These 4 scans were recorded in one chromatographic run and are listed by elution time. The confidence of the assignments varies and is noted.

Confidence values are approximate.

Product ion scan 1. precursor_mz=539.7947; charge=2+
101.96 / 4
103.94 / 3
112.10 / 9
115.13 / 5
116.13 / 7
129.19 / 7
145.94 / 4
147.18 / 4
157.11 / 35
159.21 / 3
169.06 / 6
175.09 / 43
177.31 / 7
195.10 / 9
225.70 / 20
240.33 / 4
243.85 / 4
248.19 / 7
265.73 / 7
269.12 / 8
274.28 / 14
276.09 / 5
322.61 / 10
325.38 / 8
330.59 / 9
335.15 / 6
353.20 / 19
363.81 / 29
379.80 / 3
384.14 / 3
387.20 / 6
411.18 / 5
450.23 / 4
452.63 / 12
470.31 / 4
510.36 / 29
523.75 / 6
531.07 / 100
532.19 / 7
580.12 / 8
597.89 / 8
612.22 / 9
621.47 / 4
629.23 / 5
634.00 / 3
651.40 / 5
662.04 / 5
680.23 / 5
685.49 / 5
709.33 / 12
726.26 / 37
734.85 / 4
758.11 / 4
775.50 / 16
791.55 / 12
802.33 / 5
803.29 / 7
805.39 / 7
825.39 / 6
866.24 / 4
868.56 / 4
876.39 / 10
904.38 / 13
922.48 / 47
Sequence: RPVPPPMER
Assignment confidence: 0.98
Chemical formula: C47H79N15O12S
Cleavages seen: 8 of 8
Residues the ladder does not order: none
Fragment assignments:
immonium M	103.94
a1	129.19
y1-H2O	157.11
y1	175.09
b4 2+	225.70
b5 2+	274.28
b6 2+	322.61
b3-H2O	335.15
b3	353.20
y6 2+	363.81
b4	450.23
b8 2+ or y8-H2O 2+	452.63
p-H2O 2+	531.07
y5-NH3	612.22
y5	629.23
y6-NH3	709.33
y6	726.26
b7	775.50
y7	825.39
b8	904.38
y8	922.48

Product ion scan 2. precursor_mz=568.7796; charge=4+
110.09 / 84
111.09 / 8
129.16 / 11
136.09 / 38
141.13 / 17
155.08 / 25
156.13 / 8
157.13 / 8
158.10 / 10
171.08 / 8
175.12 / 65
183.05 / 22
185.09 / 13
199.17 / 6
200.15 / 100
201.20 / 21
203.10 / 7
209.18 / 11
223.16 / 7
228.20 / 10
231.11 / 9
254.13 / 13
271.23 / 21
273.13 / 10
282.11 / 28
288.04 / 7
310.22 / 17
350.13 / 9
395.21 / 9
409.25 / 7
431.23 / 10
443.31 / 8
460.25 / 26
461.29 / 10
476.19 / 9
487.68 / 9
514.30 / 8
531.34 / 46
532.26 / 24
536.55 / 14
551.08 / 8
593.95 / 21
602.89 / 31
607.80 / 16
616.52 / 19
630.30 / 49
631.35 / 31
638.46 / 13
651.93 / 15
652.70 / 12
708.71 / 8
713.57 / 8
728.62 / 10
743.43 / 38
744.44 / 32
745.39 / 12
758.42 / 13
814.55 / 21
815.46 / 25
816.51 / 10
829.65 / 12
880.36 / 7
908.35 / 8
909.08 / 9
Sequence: none found

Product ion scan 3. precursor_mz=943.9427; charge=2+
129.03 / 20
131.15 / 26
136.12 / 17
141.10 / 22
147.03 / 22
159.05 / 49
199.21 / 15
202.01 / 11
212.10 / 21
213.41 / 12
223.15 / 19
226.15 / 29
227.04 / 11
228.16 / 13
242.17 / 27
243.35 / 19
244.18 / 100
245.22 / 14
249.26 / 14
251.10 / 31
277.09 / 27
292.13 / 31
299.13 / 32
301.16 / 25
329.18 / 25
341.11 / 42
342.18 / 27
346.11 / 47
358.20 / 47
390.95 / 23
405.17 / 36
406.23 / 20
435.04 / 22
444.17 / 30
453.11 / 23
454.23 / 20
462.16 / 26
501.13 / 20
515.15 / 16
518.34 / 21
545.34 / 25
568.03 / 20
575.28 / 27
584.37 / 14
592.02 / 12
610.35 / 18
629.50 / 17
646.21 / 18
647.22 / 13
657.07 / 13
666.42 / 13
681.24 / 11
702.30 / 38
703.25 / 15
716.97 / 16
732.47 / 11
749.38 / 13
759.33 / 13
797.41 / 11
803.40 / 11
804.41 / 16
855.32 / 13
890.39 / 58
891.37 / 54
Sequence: GTASYLC(+57.02)MISTGTWNPK
Assignment confidence: 0.98
Chemical formula: C82H127N21O26S2
Cleavages seen: 6 of 16
Residues the ladder does not order: G1-I9, G12-W14
Fragment assignments:
y1-H2O	129.03
a2	131.15
immonium Y	136.12
b2-H2O	141.10
y1	147.03
a3	202.01
b3-H2O	212.10
y2-H2O	226.15
y2	244.18
b4-H2O	299.13
y3-NH3	341.11
y3	358.20
b5-H2O	462.16
b6-H2O	575.28
y6	702.30
y6 iso1	703.25
y7	803.40
y8	890.39

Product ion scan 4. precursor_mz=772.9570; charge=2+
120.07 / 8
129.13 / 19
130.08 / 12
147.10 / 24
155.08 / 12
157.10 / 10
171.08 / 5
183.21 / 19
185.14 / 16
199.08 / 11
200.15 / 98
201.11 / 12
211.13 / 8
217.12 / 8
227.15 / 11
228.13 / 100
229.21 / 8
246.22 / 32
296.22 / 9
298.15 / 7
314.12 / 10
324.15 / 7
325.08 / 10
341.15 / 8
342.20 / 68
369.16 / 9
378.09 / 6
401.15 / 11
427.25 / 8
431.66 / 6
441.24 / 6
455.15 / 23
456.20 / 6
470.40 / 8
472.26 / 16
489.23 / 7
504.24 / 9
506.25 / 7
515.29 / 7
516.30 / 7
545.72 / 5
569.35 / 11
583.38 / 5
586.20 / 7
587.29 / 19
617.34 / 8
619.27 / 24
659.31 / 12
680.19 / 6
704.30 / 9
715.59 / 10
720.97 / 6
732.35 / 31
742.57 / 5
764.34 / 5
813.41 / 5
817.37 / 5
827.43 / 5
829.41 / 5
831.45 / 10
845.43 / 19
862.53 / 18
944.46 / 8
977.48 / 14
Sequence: none found

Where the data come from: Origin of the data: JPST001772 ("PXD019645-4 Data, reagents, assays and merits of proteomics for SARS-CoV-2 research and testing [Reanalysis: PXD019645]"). Spectral libraries for DIA and PRM assays of viral proteins were also generated. Proteins were proteolysed with trypsin. Run on Orbitrap Fusion Lumos. Expect fragment mass errors of up to 0.5 m/z.